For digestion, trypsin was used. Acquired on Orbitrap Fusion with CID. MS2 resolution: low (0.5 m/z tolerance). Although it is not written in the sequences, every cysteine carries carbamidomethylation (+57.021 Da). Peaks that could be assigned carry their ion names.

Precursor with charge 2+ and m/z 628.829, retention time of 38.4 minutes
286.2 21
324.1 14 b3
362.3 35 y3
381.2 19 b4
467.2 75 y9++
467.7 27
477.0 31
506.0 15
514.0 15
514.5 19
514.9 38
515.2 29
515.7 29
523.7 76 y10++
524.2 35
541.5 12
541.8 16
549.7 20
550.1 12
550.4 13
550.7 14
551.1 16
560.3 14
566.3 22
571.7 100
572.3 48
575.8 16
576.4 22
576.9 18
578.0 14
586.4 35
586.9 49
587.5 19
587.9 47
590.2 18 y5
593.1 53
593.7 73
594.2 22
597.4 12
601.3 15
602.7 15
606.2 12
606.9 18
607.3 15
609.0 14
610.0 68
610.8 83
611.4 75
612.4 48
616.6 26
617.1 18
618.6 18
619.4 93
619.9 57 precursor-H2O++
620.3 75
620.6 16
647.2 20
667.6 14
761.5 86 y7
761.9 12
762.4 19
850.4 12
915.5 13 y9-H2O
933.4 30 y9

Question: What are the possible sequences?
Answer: [Gln->pyro-Glu]-QVIGDNGLDSKK (confident, 99%)

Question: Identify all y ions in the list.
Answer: y3, y5, y7, y9 and y10.